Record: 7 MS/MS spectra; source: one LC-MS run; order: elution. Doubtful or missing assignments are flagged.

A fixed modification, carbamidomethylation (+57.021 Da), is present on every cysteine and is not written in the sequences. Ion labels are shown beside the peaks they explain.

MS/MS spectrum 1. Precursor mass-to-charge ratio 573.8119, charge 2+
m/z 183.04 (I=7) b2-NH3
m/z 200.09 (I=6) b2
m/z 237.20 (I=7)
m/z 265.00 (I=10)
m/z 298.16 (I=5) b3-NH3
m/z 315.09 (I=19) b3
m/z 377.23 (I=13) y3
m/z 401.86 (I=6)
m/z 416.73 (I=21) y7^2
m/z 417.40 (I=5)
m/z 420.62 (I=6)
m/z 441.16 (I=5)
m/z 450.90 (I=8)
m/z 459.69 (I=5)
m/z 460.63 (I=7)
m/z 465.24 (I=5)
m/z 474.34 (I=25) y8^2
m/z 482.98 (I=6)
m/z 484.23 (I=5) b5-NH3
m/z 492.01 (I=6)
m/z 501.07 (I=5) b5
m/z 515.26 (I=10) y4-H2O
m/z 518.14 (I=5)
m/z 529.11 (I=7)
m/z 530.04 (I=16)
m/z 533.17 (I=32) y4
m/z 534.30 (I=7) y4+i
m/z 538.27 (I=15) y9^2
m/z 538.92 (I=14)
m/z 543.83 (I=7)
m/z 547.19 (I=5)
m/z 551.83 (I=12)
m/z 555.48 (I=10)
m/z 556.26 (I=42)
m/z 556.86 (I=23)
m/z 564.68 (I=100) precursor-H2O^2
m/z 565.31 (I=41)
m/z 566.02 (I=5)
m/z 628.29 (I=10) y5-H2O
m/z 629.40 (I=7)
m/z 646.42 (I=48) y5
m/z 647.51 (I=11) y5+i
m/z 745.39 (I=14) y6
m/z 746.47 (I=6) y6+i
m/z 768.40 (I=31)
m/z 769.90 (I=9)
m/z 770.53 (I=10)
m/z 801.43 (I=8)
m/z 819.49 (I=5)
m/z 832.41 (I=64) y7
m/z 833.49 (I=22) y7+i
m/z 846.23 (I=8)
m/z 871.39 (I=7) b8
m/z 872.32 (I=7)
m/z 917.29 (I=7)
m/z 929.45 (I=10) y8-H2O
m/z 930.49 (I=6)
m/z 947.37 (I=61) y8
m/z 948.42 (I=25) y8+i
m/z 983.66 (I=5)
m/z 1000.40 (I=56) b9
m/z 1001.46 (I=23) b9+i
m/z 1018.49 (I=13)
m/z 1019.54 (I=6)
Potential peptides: {"AQDSVLRTEK": "99%"}
Error: +4.5 ppm
Matched intensity: 62%

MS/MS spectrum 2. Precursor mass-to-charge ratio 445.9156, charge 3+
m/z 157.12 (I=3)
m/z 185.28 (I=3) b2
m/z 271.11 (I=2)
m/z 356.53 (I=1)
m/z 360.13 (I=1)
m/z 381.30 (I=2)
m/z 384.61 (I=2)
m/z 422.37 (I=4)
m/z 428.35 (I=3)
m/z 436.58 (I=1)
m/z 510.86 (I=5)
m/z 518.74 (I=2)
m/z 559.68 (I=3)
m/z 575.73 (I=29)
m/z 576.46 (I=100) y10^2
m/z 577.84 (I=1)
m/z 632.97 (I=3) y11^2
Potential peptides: {"AIYEVLQVASSR": "85%"}
Error: +4.2 ppm
Matched intensity: 64%

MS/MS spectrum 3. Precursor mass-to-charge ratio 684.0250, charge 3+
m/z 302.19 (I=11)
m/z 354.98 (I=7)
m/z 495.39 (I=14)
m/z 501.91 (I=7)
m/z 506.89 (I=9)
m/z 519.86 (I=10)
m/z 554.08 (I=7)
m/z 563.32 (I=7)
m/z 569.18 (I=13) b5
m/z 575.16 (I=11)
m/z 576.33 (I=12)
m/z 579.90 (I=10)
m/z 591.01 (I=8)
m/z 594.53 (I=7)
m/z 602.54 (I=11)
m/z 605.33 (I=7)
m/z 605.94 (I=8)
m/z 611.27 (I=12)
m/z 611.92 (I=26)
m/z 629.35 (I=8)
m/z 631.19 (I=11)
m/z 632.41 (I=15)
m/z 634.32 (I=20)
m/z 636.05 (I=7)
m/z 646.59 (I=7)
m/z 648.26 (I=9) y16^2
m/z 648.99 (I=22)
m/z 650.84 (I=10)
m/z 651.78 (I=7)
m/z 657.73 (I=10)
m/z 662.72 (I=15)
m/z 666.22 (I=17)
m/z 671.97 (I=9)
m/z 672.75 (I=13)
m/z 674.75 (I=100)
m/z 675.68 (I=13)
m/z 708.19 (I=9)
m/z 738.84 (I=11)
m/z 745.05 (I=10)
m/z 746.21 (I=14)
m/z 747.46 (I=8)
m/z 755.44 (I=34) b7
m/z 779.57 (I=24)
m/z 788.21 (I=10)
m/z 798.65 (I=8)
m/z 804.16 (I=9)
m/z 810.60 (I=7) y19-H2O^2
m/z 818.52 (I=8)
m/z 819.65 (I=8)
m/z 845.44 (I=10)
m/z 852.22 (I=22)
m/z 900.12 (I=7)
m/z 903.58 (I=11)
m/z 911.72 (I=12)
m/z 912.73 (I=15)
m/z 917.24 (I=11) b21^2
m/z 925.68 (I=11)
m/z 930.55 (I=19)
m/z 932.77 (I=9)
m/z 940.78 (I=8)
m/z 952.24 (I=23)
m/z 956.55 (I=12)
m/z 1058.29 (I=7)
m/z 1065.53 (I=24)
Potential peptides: {"RAQGRGEVGAGAGPGAQAGPSAK": "60%", "GRNKGEFTNLQGVAASTNGK selected as M+1": "10%"}

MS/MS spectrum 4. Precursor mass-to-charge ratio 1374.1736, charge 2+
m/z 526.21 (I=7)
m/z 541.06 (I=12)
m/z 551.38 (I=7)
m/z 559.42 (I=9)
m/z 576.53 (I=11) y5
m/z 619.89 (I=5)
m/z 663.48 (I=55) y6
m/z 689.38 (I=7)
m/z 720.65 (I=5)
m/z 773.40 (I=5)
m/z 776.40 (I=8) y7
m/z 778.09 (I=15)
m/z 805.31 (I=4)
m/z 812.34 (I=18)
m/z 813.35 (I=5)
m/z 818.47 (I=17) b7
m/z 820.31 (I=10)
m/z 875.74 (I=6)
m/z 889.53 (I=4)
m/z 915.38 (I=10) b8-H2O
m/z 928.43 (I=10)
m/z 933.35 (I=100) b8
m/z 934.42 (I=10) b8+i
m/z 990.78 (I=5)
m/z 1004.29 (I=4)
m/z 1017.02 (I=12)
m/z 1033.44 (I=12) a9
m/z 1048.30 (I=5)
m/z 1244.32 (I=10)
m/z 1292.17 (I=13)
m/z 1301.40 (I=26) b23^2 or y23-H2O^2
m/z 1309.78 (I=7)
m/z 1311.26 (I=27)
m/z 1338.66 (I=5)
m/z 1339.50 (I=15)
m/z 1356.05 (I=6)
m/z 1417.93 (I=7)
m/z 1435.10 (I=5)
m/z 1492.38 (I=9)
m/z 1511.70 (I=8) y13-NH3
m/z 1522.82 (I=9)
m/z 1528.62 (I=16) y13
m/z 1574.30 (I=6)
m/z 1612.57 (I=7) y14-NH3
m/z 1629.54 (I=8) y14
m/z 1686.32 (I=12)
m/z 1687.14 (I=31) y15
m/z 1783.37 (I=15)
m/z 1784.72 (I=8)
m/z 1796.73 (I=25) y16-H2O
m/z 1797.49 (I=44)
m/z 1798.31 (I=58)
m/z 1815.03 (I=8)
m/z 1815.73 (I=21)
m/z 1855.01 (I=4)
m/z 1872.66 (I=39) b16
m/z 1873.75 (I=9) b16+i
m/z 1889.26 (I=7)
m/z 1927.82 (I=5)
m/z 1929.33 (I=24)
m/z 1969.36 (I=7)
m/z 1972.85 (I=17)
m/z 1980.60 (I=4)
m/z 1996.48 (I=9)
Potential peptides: {"KFTSQLLDQGTSQCYDVLSSDVQK": "99%"}
Error: +7.5 ppm
Matched intensity: 43%

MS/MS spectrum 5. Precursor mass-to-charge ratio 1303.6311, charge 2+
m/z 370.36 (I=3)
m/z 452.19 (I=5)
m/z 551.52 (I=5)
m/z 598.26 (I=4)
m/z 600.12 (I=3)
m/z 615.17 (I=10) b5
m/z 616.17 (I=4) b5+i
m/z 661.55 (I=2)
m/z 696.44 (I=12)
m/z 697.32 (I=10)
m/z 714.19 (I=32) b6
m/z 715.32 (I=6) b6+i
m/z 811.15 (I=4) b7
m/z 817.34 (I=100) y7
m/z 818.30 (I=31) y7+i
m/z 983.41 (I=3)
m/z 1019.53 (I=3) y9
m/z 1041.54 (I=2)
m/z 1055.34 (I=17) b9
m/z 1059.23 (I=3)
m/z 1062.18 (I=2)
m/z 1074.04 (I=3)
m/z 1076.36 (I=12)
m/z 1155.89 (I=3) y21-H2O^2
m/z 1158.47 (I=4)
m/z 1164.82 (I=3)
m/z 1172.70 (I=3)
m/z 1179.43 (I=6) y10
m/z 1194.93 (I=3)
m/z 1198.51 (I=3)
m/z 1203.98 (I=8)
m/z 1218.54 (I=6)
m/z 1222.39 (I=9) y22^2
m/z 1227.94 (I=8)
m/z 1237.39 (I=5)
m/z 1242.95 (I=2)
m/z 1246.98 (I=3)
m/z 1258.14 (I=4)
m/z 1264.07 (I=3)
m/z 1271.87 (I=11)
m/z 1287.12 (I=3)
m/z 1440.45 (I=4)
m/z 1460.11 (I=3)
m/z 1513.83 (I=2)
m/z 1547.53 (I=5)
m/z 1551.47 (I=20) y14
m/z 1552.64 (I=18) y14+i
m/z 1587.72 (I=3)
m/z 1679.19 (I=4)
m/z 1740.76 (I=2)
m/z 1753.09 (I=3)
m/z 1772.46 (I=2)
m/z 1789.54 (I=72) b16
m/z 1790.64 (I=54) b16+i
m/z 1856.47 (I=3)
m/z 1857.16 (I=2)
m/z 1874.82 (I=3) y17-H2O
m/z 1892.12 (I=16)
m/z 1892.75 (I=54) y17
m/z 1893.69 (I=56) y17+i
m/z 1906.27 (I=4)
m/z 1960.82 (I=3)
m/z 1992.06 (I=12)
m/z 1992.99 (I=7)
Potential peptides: {"YNSHLVPEDGTLTCSDPGIYVLR": "90%"}
Error: -0.2 ppm
Matched intensity: 70%

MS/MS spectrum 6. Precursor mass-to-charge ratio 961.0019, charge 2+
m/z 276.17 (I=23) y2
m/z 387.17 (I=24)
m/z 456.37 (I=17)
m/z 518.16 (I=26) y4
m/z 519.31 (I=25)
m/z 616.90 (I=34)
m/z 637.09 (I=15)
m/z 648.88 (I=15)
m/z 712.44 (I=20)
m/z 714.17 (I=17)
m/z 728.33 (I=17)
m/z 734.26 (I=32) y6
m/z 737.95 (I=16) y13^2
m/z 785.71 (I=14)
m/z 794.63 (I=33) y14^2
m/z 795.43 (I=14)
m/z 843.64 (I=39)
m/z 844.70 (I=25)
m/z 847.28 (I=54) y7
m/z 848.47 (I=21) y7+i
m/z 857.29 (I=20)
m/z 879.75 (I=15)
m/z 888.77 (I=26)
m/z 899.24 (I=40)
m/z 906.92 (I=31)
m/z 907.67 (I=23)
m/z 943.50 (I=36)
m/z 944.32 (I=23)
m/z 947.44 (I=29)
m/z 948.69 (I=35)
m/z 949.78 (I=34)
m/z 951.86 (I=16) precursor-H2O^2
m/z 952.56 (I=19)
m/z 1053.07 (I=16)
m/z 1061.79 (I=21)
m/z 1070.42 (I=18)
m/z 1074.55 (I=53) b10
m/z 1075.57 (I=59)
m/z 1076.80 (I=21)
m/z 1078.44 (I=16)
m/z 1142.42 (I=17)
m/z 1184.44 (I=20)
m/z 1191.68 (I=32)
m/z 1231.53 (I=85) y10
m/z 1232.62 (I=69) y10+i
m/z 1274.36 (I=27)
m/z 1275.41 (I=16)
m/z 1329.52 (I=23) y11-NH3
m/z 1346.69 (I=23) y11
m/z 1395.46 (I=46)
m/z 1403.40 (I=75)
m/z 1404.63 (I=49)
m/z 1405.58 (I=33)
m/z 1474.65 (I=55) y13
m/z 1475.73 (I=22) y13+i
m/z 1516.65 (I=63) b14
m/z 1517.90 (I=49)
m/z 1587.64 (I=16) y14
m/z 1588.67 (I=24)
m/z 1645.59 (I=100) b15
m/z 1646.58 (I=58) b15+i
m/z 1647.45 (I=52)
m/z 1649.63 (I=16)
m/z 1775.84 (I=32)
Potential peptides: {"YAVIGADLRDLSELEEK": "99%"}
Error: +2.7 ppm
Matched intensity: 39%

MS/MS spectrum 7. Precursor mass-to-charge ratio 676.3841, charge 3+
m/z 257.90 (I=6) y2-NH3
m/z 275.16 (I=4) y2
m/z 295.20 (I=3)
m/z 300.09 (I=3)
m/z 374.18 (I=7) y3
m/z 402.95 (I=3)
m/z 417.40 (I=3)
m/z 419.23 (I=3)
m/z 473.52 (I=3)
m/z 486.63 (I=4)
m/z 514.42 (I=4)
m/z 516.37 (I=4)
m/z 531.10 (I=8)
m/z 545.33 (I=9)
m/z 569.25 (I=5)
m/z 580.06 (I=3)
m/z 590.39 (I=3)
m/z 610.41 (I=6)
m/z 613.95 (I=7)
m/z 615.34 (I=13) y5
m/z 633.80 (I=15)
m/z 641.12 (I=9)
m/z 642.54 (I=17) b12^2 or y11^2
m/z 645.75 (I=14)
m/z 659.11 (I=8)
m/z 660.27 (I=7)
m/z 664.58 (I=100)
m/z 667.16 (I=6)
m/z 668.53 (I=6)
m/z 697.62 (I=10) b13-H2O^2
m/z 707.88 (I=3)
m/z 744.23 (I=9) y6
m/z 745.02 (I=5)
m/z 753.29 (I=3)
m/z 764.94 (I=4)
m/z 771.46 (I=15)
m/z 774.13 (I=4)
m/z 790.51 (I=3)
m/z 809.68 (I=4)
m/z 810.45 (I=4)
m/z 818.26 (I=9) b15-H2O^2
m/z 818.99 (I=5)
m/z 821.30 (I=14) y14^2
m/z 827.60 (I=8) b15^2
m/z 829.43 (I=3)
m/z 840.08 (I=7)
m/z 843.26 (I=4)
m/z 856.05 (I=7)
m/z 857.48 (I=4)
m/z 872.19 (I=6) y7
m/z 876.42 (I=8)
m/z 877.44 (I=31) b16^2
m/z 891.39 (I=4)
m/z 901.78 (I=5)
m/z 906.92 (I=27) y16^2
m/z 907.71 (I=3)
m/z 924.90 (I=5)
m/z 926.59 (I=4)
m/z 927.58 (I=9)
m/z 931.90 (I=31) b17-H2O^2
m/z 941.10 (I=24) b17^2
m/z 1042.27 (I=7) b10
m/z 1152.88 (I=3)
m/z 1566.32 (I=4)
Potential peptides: {"LTTADKLLGELQEQIVQK": "99%"}
Error: -0.3 ppm
Matched intensity: 38%

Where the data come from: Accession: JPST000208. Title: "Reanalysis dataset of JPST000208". Species of origin: Homo sapiens. Sample conditions: material: cultured cells; health: colorectal cancer; mixed cell lines: SW480 (non-metastatic) and SW620 (metastatic). Peptides were produced with trypsin as the protease. The mass spectrometer used for acquisition was LTQ Orbitrap Velos. Fragment masses are of low resolution, good to about 0.5 m/z.